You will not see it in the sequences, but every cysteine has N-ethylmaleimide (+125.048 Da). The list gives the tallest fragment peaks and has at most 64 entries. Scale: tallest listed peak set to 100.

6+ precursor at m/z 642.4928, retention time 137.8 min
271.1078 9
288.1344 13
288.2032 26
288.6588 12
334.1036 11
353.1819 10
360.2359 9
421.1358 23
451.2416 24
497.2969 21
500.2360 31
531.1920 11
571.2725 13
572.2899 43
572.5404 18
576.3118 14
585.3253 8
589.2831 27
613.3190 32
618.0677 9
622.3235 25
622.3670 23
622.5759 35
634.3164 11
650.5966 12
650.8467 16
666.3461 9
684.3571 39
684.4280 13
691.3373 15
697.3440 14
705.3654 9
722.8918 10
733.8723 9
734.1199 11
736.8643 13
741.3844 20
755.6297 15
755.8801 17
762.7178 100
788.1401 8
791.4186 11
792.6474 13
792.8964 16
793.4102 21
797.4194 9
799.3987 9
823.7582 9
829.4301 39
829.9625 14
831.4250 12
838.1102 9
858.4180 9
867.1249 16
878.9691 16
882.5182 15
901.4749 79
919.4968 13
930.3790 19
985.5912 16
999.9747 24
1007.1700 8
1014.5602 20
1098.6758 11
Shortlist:
1. LEEQLAFSDW[Dioxidation]INSNLGHDKDLQHLLPIDSEGKR, 30%
Precursor neutral mass: 3848.913 Da
What each peak is:
271.1078 9 unknown
288.1344 13 unknown
288.2032 26 unknown
288.6588 12 y5++
334.1036 11 unknown
353.1819 10 unknown
360.2359 9 y3+
421.1358 23 SDW[Dioxidation] internal
451.2416 24 y8++
497.2969 21 unknown
500.2360 31 b4+
531.1920 11 unknown
571.2725 13 unknown
572.2899 43 unknown
572.5404 18 unknown
576.3118 14 y5+
585.3253 8 a5+
589.2831 27 unknown
613.3190 32 b5+
618.0677 9 unknown
622.3235 25 unknown
622.3670 23 unknown
622.5759 35 unknown
634.3164 11 unknown
650.5966 12 unknown
650.8467 16 unknown
666.3461 9 b6-H2O+
684.3571 39 b6+
684.4280 13 unknown
691.3373 15 y6+
697.3440 14 unknown
705.3654 9 unknown
722.8918 10 unknown
733.8723 9 unknown
734.1199 11 unknown
736.8643 13 unknown
741.3844 20 unknown
755.6297 15 unknown
755.8801 17 unknown
762.7178 100 unknown
788.1401 8 unknown
791.4186 11 y21+++
792.6474 13 unknown
792.8964 16 unknown
793.4102 21 unknown
797.4194 9 unknown
799.3987 9 unknown
823.7582 9 unknown
829.4301 39 y22+++
829.9625 14 unknown
831.4250 12 b7+
838.1102 9 unknown
858.4180 9 unknown
867.1249 16 y23+++
878.9691 16 unknown
882.5182 15 unknown
901.4749 79 y8+
919.4968 13 unknown
930.3790 19 unknown
985.5912 16 unknown
999.9747 24 unknown
1007.1700 8 y26+++
1014.5602 20 y9+
1098.6758 11 unknown

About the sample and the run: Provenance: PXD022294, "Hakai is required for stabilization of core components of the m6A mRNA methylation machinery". Taxon: Drosophila melanogaster. Experimental condition: strain: S2R+; material: cells; silac mix: Hakai knockdown (heavy) vs lacZ control knockdown (light), forward. Digestion: trypsin. Instrument: Q Exactive Plus; fragmentation: HCD.